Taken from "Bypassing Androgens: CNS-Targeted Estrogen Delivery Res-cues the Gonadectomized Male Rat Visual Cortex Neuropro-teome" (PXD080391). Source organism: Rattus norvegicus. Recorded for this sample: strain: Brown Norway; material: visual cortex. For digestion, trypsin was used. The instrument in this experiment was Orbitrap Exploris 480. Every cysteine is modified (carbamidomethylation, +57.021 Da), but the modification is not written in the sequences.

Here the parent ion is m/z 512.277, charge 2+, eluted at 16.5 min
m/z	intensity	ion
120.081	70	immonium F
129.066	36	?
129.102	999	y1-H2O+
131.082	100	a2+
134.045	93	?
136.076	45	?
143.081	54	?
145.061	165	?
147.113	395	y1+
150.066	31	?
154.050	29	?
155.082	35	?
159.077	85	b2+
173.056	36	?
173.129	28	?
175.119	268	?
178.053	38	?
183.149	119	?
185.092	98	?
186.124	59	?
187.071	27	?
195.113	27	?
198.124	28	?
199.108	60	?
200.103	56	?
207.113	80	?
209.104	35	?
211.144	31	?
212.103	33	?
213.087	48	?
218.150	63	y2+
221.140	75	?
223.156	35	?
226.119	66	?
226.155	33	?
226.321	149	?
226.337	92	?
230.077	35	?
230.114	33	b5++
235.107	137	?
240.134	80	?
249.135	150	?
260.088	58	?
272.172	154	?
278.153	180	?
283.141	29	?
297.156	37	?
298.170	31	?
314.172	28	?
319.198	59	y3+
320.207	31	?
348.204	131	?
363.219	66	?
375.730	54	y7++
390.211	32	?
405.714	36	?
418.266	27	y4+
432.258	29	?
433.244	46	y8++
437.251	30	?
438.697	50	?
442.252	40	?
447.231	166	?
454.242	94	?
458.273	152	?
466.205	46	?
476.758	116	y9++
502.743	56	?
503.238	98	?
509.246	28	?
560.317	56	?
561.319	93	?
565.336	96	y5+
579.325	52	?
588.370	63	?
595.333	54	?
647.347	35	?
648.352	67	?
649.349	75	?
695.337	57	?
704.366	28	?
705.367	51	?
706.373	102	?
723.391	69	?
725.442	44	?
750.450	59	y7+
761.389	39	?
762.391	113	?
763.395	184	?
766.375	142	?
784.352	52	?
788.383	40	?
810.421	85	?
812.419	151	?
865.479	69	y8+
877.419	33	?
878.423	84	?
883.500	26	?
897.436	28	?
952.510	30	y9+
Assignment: ASN[Deamidated]GKFVTAK
Reliability: almost certain
Competing matches: none found
PTMs: deamidation on N3
Formula: C45H74N12O15
Monoisotopic mass: 1022.5397 Da
Cleavages seen: 8 of 9
Neutral mass: 1022.539 Da